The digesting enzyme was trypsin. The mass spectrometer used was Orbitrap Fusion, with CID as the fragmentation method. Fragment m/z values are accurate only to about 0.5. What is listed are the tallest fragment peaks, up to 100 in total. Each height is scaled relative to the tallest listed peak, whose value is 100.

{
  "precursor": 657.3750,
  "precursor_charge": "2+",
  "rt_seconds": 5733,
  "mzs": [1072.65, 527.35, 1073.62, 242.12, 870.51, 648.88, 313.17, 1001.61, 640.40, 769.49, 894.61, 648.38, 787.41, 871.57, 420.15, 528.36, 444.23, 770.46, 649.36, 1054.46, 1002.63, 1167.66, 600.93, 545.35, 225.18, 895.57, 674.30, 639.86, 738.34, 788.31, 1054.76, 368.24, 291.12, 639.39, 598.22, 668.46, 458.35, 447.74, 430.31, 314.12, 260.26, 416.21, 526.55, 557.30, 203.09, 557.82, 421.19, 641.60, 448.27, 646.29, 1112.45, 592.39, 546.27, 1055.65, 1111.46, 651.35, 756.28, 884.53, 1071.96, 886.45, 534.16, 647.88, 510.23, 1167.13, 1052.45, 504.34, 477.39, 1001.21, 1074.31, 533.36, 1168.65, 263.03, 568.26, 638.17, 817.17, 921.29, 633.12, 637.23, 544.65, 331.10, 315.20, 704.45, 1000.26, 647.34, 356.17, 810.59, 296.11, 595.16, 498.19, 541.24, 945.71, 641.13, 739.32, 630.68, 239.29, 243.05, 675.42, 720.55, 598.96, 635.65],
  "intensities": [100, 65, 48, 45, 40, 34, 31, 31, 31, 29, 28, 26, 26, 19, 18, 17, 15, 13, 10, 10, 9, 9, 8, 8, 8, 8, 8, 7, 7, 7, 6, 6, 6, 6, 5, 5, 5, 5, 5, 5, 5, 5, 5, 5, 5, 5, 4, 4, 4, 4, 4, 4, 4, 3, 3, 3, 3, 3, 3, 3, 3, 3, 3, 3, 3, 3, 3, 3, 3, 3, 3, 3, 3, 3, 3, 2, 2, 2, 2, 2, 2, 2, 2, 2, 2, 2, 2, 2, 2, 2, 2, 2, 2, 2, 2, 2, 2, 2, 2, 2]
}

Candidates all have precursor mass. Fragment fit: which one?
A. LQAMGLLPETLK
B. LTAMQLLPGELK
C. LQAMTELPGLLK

Candidate C. Matched b and y fragment ions: 10 for A, 6 for B and 18 for C.

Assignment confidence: 99%
Fragment assignments:
225.18 → b2-NH3
242.12 → b2
260.26 → y2
296.11 → b3-NH3
313.17 → b3
416.21 → a4
430.31 → y4
444.23 → b4
527.35 → y5
528.36 → y5 isotope
545.35 → b5
546.27 → b5 isotope
600.93 → y11 2+
640.40 → y6
646.29 → a6
648.38 → precursor-H2O 2+
674.30 → b6
675.42 → b6 isotope
769.49 → y7
770.46 → y7 isotope
787.41 → b7
788.31 → b7 isotope
870.51 → y8
871.57 → y8 isotope
884.53 → b8
1001.61 → y9
1002.63 → y9 isotope
1054.46 → b10
1072.65 → y10
1073.62 → y10 isotope
1167.66 → b11
1168.65 → b11 isotope